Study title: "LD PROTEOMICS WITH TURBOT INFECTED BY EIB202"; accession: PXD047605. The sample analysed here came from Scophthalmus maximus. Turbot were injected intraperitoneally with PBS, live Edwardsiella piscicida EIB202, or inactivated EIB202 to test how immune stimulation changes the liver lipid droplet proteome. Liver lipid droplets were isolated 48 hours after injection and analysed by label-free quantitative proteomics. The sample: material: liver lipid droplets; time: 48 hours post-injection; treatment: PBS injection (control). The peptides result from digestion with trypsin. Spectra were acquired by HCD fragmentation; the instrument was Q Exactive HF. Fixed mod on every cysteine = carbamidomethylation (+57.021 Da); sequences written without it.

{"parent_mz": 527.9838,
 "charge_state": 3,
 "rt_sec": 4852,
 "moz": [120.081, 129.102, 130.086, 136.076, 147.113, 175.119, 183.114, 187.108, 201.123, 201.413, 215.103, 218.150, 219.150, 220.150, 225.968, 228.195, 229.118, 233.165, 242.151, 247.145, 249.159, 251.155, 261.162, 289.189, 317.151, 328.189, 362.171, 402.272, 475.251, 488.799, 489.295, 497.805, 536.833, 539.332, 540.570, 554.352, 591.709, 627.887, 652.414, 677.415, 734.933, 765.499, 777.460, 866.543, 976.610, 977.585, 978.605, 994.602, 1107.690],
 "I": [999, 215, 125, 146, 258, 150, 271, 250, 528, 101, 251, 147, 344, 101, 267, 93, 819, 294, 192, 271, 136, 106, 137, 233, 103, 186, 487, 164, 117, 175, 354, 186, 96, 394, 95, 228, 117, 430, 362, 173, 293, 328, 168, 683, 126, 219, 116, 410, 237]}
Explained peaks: 120.081 F immonium, 229.118 b(2), 866.543 y(8), 201.123 a(2), 362.171 int(DVF), 627.887 y(11) 2+, 994.602 y(9), 539.332 y(5), 652.414 y(6), 489.295 y(9)-NH3 2+, 219.150 int(VF-CO), 765.499 y(7), 233.165 int(FL-CO), 734.933 y(13) 2+, 247.145 int(VF), 147.113 y(1), 215.103 int(DV), 187.108 int(DV-CO), 1107.690 y(10), 289.189 y(3), 554.352 y(10) 2+, 977.585 y(9)-NH3, 129.102 y(1)-H2O, 242.151 int(LQ), 328.189 b(3), 497.805 y(9) 2+, 488.799 y(9)-H2O 2+, 677.415 y(12) 2+, 402.272 y(4), 218.150 y(2), 261.162 int(FL), 976.610 y(9)-H2O, 130.086 y(1)-NH3, 475.251 b(4)
Rank 1: IDVFLQTLLHLAAK
Confidence: very high, 99%
Formula: C75H124N18O19
Mass error: +0.4 ppm
Bond coverage: 13 of 13
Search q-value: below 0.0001
Observed mass: 1580.930 Da
Order taken from the database: none